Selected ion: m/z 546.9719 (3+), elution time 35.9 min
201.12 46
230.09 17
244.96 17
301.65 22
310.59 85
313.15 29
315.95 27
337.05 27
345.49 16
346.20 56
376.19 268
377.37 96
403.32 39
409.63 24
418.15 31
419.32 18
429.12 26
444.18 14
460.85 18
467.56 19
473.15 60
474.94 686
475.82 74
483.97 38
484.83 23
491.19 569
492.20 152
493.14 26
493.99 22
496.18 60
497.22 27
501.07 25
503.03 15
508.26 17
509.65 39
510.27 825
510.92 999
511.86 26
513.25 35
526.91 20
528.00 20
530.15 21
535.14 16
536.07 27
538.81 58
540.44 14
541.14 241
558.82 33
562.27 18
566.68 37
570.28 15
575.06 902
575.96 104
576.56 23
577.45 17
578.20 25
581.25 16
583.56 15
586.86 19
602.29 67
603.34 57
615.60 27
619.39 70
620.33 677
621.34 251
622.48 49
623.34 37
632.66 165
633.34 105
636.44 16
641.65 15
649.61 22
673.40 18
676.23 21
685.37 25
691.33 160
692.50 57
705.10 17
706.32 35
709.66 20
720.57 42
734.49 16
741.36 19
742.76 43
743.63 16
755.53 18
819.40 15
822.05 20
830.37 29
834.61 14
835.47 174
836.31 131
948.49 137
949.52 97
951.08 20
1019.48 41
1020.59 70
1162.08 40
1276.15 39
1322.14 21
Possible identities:
#1 [TMT6plex]-ELFSELAEDK[TMT6plex], probability 0.99
Modifications: a TMT 6/10/11-plex tag on the N-terminus and a TMT 6/10/11-plex tag on K10; Formula: C68[13C]8H121N13[15N]2O24; Calculated monoisotopic mass: 1637.8918 Da; Error: +1.3 ppm; Matched intensity: 74%; From protein: Heat shock protein HSP 90-beta (HSP90AB1, P08238); Location: 414-423; Taxon: Homo sapiens; Measured neutral mass: 1637.894 Da; Cleavage: one end was not made by the enzyme; Stretches of unproven order: E1-F3
Peaks accounted for: 310.59 [y3++ or b3++], 346.20 [y4++], 376.19 [y1], 377.37 [y1 isotope], 474.94 [b6++], 491.19 [y2], 492.20 [y2 isotope], 510.27 [b7++], 510.92 [y7++], 541.14 [prec-H2O+++], 575.06 [b8++], 619.39 [b3], 620.33 [y3], 621.34 [y3 isotope], 632.66 [b9++ or y9-NH3++], 691.33 [y4], 692.50 [y4 isotope], 706.32 [b4], 835.47 [b5], 948.49 [b6], 949.52 [b6 isotope], 1019.48 [b7], 1020.59 [y7]

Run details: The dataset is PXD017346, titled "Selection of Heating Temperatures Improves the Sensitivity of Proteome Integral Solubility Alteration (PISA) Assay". The sample derives from Homo sapiens. Recorded for this sample: material: cell line lysate. Proteins were cut into peptides with trypsin. Instrument = Orbitrap Fusion; fragmentation = CID. Fragment masses are of low resolution, good to about 0.5 m/z.